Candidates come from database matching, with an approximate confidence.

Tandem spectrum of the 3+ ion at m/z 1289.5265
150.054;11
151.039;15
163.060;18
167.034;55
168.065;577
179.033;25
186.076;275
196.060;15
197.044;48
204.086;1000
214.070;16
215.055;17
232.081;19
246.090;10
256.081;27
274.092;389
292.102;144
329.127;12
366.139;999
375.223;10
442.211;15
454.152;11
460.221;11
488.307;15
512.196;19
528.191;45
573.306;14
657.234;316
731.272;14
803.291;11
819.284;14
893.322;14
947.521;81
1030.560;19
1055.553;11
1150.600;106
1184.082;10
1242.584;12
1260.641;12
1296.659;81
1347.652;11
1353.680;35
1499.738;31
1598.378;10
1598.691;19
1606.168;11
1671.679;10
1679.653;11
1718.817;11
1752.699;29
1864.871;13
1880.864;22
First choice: N(HexNAc6Hex6Fuc1NeuAc2)MTLLVEK
Certainty: strong
Close rivals: none close
Mods: an N-glycan of composition HexNAc6Hex6Fuc1NeuAc2 on N1 | Theoretical neutral mass: 3865.5577 Da | Precursor error: -0.0 ppm | Intensity explained: 89% | Observed mass: 3865.558 Da | Order taken from the database: N1-M2, T3-L4, V6-K8
Ion assignments:
| m/z | ion |
|---|---|
| 204.09 | ox HexNAc |
| 366.14 | ox HexHexNAc |
| 168.07 | ox HexNAc-2H2O |
| 274.09 | ox NeuAc-H2O |
| 657.23 | ox HexHexNAcNeuAc |
| 186.08 | ox HexNAc-H2O |
| 292.10 | ox NeuAc |
| 1150.60 | Y1 |
| 1296.66 | Y1+Fuc |
| 947.52 | Y0 |
| 528.19 | ox Hex2HexNAc |
| 1353.68 | Y2 |
| 1499.74 | Y2+Fuc |
| 512.20 | ox HexHexNAcFuc |
| 442.21 | b4-18 |
| 488.31 | y4 |
| 573.31 | b5 |
| 329.13 | b3-18 |
| 460.22 | b4 |
| 375.22 | y3 |
| 246.09 | b2 |

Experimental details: Proteins were digested with trypsin. The spectra were recorded with HCD fragmentation.